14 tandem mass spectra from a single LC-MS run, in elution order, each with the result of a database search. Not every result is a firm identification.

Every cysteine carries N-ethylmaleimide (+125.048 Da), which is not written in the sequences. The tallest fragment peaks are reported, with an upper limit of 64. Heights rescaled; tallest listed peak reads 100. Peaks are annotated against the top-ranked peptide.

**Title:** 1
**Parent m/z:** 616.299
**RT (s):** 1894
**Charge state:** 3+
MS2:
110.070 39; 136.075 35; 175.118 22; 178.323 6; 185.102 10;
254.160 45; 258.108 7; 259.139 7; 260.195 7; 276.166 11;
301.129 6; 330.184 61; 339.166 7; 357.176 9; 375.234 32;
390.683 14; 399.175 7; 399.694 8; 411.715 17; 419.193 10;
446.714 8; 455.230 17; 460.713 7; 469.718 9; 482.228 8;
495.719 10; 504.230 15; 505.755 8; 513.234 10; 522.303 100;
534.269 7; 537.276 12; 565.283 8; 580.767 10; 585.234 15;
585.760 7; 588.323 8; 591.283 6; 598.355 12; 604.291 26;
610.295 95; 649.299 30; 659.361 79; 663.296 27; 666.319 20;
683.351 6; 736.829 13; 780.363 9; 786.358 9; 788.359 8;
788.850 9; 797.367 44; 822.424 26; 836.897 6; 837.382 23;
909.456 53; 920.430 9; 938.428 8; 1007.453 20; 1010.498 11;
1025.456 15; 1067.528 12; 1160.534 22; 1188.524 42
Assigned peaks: 522.303 is y4 | 610.295 is p-H2O^3+ | 659.361 is y5 | 330.184 is y5^2+ | 909.456 is y7 | 254.160 is b2 | 797.367 is y14^2+ | 1188.524 is b11 | 110.070 is H immonium | 136.075 is Y immonium | 375.234 is y3 | 649.299 is b6-NH3 | 663.296 is b12^2+ | 822.424 is y6 | 837.382 is b8 | 175.118 is y1 | 1160.534 is a11 | 1007.453 is b10-H2O | 666.319 is b6 | 411.715 is y6^2+ | 455.230 is y7^2+ | 1025.456 is b10 | 504.230 is b10-H2O^2+ | 390.683 is b7^2+ | 736.829 is b13^2+ | 537.276 is b5 | 1067.528 is y9 | 276.166 is y2 | 1010.498 is y8 | 513.234 is b10^2+ | 419.193 is b8^2+ | 469.718 is b9^2+ | 780.363 is b7 | 788.850 is y14-NH3^2+ | 786.358 is b14^2+ | 938.428 is b9 | 446.714 is y7-NH3^2+ | 788.359 is y14-H2O^2+ | 505.755 is y8^2+ | 534.269 is y9^2+ | 585.760 is b11-H2O^2+ | 460.713 is b9-H2O^2+ | 259.139 is y2-NH3 | 591.283 is y10^2+ | 301.129 is int YH
Best candidate: PRPGEENGTSYHFVTR - high, 99%
Mods: none; Specificity: one end was not made by the enzyme; Order taken from the database: P1-R2, P3-E5

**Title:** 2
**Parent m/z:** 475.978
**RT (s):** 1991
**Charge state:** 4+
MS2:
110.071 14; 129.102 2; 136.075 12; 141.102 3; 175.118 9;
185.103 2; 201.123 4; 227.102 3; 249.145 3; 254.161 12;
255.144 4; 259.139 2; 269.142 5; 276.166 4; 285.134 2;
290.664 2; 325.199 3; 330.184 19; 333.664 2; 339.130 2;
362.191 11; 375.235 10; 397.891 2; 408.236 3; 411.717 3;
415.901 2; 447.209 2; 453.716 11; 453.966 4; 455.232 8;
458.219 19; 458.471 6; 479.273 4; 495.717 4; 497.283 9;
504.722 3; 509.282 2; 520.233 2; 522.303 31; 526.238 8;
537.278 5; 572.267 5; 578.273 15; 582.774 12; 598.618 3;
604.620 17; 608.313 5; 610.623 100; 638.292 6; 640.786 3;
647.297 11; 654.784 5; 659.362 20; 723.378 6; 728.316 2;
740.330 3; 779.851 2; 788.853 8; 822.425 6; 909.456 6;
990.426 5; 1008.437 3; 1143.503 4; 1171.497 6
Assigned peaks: 610.623 is y16^3+ | 522.303 is y4 | 659.362 is y5 | 458.219 is y16^4+ | 330.184 is y5^2+ | 578.273 is y15^3+ | 110.071 is H immonium | 582.774 is y10^2+ | 136.075 is Y immonium | 254.161 is int PR | 647.297 is y11^2+ | 375.235 is y3 | 175.118 is y1 | 788.853 is y14^2+ | 455.232 is y7^2+ | 526.238 is y14^3+ | 909.456 is y7 | 458.471 is y16^4+ iso1 | 638.292 is y11-H2O^2+ | 822.425 is y6 | 608.313 is b6 | 537.278 is int PRPGE | 201.123 is int VT | 479.273 is b5 | 276.166 is y2 | 411.717 is y6^2+ | 740.330 is y13^2+ | 141.102 is a2 | 325.199 is b3 | 408.236 is int PRPG | 779.851 is y14-H2O^2+ | 285.134 is int HF | 259.139 is y2-NH3
Best candidate: APRPGEEN(-nh3)GTSYHFVTR - medium, 70%

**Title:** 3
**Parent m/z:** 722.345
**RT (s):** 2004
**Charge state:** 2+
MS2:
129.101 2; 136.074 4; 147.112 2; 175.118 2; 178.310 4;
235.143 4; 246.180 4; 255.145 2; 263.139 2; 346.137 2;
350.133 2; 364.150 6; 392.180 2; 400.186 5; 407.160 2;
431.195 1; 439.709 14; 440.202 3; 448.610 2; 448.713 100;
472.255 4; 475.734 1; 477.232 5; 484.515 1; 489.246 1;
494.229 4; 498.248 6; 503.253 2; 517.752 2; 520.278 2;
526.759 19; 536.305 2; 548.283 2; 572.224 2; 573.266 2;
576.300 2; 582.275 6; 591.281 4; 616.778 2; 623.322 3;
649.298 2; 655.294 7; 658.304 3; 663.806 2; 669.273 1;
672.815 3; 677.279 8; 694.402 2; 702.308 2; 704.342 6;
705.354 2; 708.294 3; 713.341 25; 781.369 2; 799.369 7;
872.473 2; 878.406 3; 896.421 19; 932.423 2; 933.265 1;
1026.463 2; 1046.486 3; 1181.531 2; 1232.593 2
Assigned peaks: 448.713 is y7^2+ | 713.341 is p-H2O^2+ | 526.759 is y9^2+ | 896.421 is y7 | 439.709 is y7-H2O^2+ | 799.369 is y6 | 498.248 is y8^2+ | 582.275 is y10-H2O^2+ | 400.186 is y6^2+ | 591.281 is y10^2+ | 235.143 is a2 | 136.074 is Y immonium | 440.202 is y7-NH3^2+ | 672.815 is y11^2+ | 878.406 is y7-H2O | 649.298 is b11^2+ | 147.112 is y1 | 263.139 is b2 | 702.308 is y5 | 517.752 is y9-H2O^2+ | 392.180 is b3 | 350.133 is int YEG | 663.806 is y11-H2O^2+ | 129.101 is y1-H2O | 781.369 is y6-H2O | 431.195 is b4-H2O | 489.246 is y8-H2O^2+
Best candidate: VYEGVPPPYDRK with an aluminium ion in place of three protons (+23.958 Da); the site is not settled - fairly high, 90%

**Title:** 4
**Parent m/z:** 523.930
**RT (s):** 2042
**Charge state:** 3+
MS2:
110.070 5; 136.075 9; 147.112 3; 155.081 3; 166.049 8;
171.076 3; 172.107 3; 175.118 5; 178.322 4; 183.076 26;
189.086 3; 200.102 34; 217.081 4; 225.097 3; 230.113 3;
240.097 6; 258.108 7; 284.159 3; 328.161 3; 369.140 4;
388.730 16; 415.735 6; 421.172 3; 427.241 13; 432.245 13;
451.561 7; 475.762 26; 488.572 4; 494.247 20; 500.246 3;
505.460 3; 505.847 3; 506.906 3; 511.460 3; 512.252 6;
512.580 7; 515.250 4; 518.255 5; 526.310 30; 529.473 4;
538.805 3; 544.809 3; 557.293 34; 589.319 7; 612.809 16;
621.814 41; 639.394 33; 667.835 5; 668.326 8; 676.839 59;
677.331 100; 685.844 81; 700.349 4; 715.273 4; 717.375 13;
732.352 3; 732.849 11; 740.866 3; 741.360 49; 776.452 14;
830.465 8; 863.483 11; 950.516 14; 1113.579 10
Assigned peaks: 677.331 is y11-NH3^2+ | 685.844 is y11^2+ | 676.839 is y11-H2O^2+ | 741.360 is y12-NH3^2+ | 621.814 is y10^2+ | 557.293 is y9^2+ | 200.102 is b2 | 639.394 is y5 | 526.310 is y4 | 475.762 is y8^2+ | 183.076 is b2-NH3 | 388.730 is y6^2+ | 612.809 is y10-H2O^2+ | 776.452 is y6 | 950.516 is y8 | 432.245 is y7^2+ | 427.241 is y3 | 863.483 is y7 | 1113.579 is y9 | 136.075 is Y immonium | 258.108 is int QE | 240.097 is int QE-H2O | 110.070 is H immonium | 518.255 is p-NH3^3+ | 175.118 is y1 | 328.161 is b3 | 172.107 is a2 | 740.866 is y12-H2O^2+ | 230.113 is int QE-CO | 225.097 is int SH | 421.172 is int QEY
Best candidate: AQQEYSSHLVH(ox)VR - medium, 75%

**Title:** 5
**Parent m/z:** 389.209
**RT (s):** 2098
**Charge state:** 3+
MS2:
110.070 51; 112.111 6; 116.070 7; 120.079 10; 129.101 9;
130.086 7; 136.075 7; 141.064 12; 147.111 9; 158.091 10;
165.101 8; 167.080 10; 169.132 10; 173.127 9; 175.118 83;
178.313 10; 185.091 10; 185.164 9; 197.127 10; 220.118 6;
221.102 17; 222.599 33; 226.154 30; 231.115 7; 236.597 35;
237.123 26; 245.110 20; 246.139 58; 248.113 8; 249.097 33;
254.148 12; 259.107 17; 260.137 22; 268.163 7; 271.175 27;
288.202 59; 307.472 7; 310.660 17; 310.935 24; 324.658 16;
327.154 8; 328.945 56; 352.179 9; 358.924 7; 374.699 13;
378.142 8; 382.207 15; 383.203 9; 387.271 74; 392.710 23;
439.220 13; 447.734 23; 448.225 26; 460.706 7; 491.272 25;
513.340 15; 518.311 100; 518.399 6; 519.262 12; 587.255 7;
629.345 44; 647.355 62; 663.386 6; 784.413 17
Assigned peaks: 518.311 is y4 | 175.118 is y1 | 387.271 is y3 | 647.355 is y5 | 288.202 is y2 | 110.070 is H immonium | 629.345 is y5-H2O | 226.154 is a3 | 271.175 is y2-NH3 | 448.225 is y7-NH3^2+ | 491.272 is a5 | 447.734 is y7-H2O^2+ | 392.710 is y6^2+ | 260.137 is b5^2+ | 784.413 is y6 | 324.658 is b6^2+ | 382.207 is b4 | 254.148 is b3 | 141.064 is b2 | 519.262 is b5 | 158.091 is y1-NH3 | 197.127 is int T(-h2o)L | 169.132 is int T(-h2o)L-CO | 383.203 is p-H2O^3+ | 231.115 is int MV
Best candidate: GT(-h2o)LQHEMVIR - medium, 65%

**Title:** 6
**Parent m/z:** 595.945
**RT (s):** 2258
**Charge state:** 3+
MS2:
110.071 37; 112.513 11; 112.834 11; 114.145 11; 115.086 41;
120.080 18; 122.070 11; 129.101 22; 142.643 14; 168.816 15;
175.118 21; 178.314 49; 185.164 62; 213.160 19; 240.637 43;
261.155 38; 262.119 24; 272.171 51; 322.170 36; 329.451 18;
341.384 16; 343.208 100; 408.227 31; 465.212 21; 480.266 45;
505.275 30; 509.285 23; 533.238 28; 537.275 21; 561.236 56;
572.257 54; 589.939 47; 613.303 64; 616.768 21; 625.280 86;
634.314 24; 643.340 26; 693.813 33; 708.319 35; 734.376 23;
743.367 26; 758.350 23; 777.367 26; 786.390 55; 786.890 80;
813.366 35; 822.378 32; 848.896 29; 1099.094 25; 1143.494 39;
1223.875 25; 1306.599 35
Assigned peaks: 343.208 is y3 | 625.280 is y11^2+ | 572.257 is b12^2+ | 272.171 is y2 | 589.939 is p-H2O^3+ | 480.266 is y4 | 240.637 is y4^2+ | 115.086 is a2 | 1143.494 is b12 | 110.071 is H immonium | 322.170 is y5^2+ | 813.366 is y15-H2O^2+ | 693.813 is y12^2+ | 822.378 is y15^2+ | 848.896 is y16-H2O^2+ | 643.340 is y5 | 758.350 is y6 | 509.285 is a6 | 537.275 is b6 | 616.768 is y11-NH3^2+ | 465.212 is b10^2+ | 175.118 is y1
Best candidate: AAGSIHPGVDVDYHAPR, carrying an aluminium ion in place of three protons (+23.958 Da) at an undetermined site - fairly high, 90%

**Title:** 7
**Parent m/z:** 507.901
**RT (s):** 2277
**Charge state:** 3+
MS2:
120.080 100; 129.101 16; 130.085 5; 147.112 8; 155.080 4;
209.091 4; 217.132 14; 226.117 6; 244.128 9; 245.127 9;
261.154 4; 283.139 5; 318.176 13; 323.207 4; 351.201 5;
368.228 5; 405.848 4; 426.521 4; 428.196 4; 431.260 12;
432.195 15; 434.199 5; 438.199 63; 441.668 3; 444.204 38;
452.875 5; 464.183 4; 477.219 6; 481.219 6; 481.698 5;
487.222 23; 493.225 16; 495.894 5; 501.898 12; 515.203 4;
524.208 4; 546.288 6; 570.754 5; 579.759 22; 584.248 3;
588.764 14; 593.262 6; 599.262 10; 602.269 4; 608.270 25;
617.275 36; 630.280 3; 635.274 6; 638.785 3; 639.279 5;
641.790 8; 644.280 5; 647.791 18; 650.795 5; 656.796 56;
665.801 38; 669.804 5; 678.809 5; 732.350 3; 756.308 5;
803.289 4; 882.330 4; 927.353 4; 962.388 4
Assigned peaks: 120.080 is F immonium | 579.759 is y11-H2O^2+ | 129.101 is y1-H2O | 588.764 is y11^2+ | 217.132 is a2 | 318.176 is y3 | 431.260 is y4 | 501.898 is p-H2O^3+ | 245.127 is b2 | 244.128 is y2-NH3 | 147.112 is y1 | 546.288 is y5 | 481.698 is y9-H2O^2+ | 678.809 is y13-H2O^2+ | 756.308 is y7 | 130.085 is y1-NH3 | 261.154 is y2 | 962.388 is y9-H2O | 630.280 is y12-H2O^2+
Best candidate: FPTPVSHGEDLGNK with an aluminium ion in place of three protons (+23.958 Da); the site is not settled - fairly high, 90%

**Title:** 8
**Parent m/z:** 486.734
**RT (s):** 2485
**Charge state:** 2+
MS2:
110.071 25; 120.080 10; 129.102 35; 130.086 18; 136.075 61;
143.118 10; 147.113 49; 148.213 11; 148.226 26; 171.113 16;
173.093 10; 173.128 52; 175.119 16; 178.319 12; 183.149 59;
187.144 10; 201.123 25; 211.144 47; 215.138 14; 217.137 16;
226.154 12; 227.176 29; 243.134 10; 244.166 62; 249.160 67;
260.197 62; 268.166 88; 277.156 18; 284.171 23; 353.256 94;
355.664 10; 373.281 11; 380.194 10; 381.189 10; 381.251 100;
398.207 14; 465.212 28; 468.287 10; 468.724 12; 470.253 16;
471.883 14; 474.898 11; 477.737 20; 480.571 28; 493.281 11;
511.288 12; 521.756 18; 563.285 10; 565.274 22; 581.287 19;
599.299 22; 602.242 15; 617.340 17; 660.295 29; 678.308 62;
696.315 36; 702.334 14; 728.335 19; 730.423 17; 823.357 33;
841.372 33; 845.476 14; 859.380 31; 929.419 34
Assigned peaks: 249.160 is a2 | 244.166 is y2 | 678.308 is y6-H2O | 136.075 is Y immonium | 147.113 is y1 | 696.315 is y6 | 129.102 is y1-H2O | 841.372 is y7-H2O | 859.380 is y7 | 581.287 is y5 | 277.156 is b2 | 130.086 is y1-NH3 | 226.154 is y2-H2O
Best candidate: LYDDVVPK + an aluminium ion in place of three protons (+23.958 Da) (site open) - fairly high, 90%

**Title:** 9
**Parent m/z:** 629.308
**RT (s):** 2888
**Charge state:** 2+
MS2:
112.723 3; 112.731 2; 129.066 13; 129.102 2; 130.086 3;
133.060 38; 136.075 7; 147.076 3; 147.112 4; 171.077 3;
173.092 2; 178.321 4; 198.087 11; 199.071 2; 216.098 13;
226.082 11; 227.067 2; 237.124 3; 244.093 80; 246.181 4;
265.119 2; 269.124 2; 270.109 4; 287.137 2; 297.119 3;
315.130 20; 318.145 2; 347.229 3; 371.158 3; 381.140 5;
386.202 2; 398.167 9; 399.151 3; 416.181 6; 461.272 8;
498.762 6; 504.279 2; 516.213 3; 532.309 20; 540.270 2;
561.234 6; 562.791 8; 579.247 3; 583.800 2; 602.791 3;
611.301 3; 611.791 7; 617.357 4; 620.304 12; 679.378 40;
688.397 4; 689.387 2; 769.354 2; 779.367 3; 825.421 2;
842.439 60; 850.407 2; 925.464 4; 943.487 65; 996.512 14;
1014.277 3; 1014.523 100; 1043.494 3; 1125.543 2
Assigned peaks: 1014.523 is y9 | 244.093 is b2 | 943.487 is y8 | 842.439 is y7 | 679.378 is y6 | 315.130 is b3 | 532.309 is y5 | 996.512 is y9-H2O | 216.098 is a2 | 620.304 is p-H2O^2+ | 226.082 is b2-H2O | 398.167 is b4-H2O | 461.272 is y4 | 562.791 is y10-H2O^2+ | 136.075 is Y immonium | 498.762 is y9-H2O^2+ | 561.234 is b5-H2O | 416.181 is b4 | 246.181 is y2 | 147.112 is y1 | 347.229 is y3 | 237.124 is int TY-CO | 399.151 is b4-NH3 | 130.086 is y1-NH3 | 297.119 is b3-H2O | 129.102 is y1-H2O | 227.067 is b2-NH3 | 825.421 is y7-NH3 | 265.119 is int TY | 173.092 is int AT | 386.202 is int ANTV | 287.137 is a3
Best candidate: N(deam)QATYFANTVK - medium, 75% or NQ(deam)ATYFANTVK - very low, 25%
Same sequence; the site is what is uncertain.

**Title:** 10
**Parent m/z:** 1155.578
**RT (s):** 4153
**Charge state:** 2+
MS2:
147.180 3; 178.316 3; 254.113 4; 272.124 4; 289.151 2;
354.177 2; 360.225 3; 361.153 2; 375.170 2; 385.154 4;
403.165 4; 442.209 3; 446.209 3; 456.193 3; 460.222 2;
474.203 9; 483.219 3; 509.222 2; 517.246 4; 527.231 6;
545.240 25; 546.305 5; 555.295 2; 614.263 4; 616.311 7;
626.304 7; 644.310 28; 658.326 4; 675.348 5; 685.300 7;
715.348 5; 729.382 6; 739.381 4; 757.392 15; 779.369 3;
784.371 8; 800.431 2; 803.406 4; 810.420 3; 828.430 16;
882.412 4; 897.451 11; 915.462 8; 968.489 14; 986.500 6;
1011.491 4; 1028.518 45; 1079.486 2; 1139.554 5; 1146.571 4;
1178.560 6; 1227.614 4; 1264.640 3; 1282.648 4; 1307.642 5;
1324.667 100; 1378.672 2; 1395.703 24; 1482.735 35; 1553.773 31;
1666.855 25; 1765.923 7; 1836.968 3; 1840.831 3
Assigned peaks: 1324.667 is y11 | 1028.518 is y8 | 1482.735 is y13 | 1553.773 is y14 | 644.310 is b7 | 1666.855 is y15 | 545.240 is b6 | 1395.703 is y12 | 828.430 is b9 | 757.392 is b8 | 968.489 is b11-H2O | 897.451 is b10-H2O | 474.203 is b5 | 915.462 is b10 | 1765.923 is y16 | 626.304 is b7-H2O | 616.311 is a7 | 527.231 is b6-H2O | 986.500 is b11 | 675.348 is y5 | 1307.642 is y11-NH3 | 546.305 is y4 | 1139.554 is y9-NH3 | 403.165 is b4 | 739.381 is b8-H2O | 803.406 is y6 | 254.113 is b3-H2O | 517.246 is a6 | 1227.614 is y10 | 272.124 is b3 | 1011.491 is y8-NH3 | 658.326 is y5-NH3 | 385.154 is b4-H2O | 1282.648 is b14 | 1146.571 is p-H2O^2+ | 456.193 is b5-H2O | 360.225 is y3 | 1836.968 is y17 | 810.420 is b9-H2O | 483.219 is int PQQE | 446.209 is a5 | 1264.640 is b14-H2O | 375.170 is a4 | 354.177 is int QPQ | 1378.672 is y12-NH3 | 800.431 is a9 | 361.153 is int SMAA
Best candidate: PSSMAAVLASAPAQPQQEWNVK - high, 99%
Mods: none; Order taken from the database: P1-S3, A13-Q14, P15-Q16, N20-K22

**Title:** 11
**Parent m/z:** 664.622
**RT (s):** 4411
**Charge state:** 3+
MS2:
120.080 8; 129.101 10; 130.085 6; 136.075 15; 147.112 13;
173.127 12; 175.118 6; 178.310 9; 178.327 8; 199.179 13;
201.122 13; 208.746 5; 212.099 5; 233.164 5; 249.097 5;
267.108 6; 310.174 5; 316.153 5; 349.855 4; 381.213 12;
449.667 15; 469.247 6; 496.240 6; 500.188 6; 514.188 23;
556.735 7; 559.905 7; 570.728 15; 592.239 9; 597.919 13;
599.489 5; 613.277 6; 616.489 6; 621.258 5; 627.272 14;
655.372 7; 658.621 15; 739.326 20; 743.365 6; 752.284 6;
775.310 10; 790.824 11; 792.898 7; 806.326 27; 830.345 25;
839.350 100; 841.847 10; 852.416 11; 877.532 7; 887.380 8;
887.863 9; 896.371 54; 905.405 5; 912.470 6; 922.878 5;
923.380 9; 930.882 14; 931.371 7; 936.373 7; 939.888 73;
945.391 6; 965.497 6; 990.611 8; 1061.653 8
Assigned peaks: 839.350 is y14^2+ | 939.888 is y16^2+ | 896.371 is y15^2+ | 830.345 is y14-H2O^2+ | 739.326 is y6 | 658.621 is p-H2O^3+ | 136.075 is Y immonium | 930.882 is y16-H2O^2+ | 201.122 is b2 | 597.919 is y15^3+ | 147.112 is y1 | 173.127 is a2 | 381.213 is y3 | 790.824 is y13^2+ | 852.416 is y7 | 129.101 is y1-H2O | 887.863 is y15-NH3^2+ | 120.080 is F immonium | 559.905 is y14^3+ | 931.371 is y16-NH3^2+ | 965.497 is y8 | 496.240 is y4 | 130.085 is y1-NH3 | 310.174 is y2
Best candidate: LSNPGEFDELLNEDAYK + a calcium ion in place of two protons (+37.947 Da) (site open) - fairly high, 90%

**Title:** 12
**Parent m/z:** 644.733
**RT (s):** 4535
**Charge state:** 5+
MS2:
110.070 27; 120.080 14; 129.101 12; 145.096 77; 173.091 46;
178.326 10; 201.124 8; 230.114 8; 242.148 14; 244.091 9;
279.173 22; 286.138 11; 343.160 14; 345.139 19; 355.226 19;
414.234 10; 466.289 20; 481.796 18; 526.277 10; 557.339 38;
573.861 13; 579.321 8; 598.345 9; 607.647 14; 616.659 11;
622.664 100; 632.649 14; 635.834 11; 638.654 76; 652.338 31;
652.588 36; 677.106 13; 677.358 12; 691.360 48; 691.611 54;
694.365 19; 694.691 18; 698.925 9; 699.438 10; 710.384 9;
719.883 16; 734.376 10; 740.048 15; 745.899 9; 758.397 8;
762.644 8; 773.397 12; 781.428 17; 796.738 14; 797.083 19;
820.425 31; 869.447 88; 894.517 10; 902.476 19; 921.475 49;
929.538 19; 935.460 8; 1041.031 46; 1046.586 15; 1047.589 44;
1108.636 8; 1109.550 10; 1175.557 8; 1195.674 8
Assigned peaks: 869.447 is y24^3+ | 145.096 is a2 | 921.475 is y26^3+ | 691.360 is b14-H2O^2+ | 173.091 is b2 | 1041.031 is y19^2+ | 557.339 is y5 | 820.425 is y23^3+ | 110.070 is H immonium | 279.173 is y5^2+ | 345.139 is b4 | 694.365 is y19^3+ | 902.476 is y25^3+ | 781.428 is y7 | 740.048 is y20^3+ | 796.738 is y22^3+ | 120.080 is F immonium | 242.148 is int AAV | 343.160 is int GDLG | 607.647 is y17^3+ | 286.138 is int GDL | 1109.550 is y20^2+ | 894.517 is y8 | 244.091 is int AGD | 598.345 is y11^2+ | 745.899 is y14^2+ | 710.384 is y13^2+ | 1195.674 is y11 | 201.124 is int LS | 230.114 is b3 | 1108.636 is y10 | 935.460 is b19-H2O^2+
Best candidate: TAGDLGVFAAVHPYMAQASHSTLLSHPALTR - high, 99%
Mods: none; Specificity: one end was not made by the enzyme; Order taken from the database: T1-A2, A10-V11, P13-Y14, M15-Q17, S19-H20, T22-L23, S25-H26, P27-R31

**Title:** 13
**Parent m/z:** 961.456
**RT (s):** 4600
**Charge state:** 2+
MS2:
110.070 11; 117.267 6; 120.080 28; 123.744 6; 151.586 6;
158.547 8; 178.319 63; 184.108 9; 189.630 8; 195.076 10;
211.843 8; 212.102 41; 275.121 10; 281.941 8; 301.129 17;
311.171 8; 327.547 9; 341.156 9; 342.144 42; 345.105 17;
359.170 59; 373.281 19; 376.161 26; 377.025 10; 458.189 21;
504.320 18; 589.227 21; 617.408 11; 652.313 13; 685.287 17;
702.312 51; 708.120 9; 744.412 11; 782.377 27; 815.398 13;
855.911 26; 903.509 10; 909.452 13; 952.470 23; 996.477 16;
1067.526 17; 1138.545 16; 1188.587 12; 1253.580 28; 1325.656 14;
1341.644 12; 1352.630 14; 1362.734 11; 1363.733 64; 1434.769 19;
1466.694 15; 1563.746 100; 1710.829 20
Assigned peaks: 1563.746 is y15 | 359.170 is b3 | 342.144 is b3-NH3 | 212.102 is b2 | 120.080 is F immonium | 1253.580 is y12 | 782.377 is y15^2+ | 376.161 is y3 | 855.911 is y16^2+ | 952.470 is p-H2O^2+ | 1710.829 is y16 | 301.129 is int YH | 1067.526 is y10 | 996.477 is y9 | 1138.545 is y11 | 1466.694 is y14 | 1352.630 is y13 | 909.452 is y8 | 652.313 is y5 | 110.070 is H immonium | 195.076 is b2-NH3 | 341.156 is b3-H2O | 184.108 is a2 | 311.171 is int PNV
Best candidate: NPFPNVDAASGSLLYHYG - high, 99%
Mods: none; Specificity: one end was not made by the enzyme; Order taken from the database: N1-P2, G11-L13, L14-Y15, H16-G18

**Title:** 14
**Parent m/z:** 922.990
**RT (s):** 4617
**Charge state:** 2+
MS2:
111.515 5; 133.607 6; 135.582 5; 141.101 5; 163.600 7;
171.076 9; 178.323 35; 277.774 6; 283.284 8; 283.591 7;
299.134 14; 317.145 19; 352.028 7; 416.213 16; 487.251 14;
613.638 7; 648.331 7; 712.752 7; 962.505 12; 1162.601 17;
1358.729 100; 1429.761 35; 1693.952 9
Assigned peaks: 1358.729 is y12 | 1429.761 is y13 | 317.145 is b3 | 1162.601 is y10 | 416.213 is b4 | 299.134 is b3-H2O | 487.251 is b5 | 171.076 is b2-H2O | 648.331 is y5
Best candidate: STQVAPVSLSNIEVSWK - fairly high, 90%
Mods: none; Specificity: one end was not made by the enzyme; Order taken from the database: S1-Q3, P6-V7, S8-I12, E13-K17

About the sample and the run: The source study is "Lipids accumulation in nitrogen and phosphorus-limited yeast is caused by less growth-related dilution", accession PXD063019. The study's record names Yarrowia lipolytica and Rhodotorula toruloides. Sample conditions: strain: IFO0880; material: cells; method: label-free data-dependent acquisition, Orbitrap Fusion Lumos. The proteins were cleaved with trypsin. Fragmented using HCD.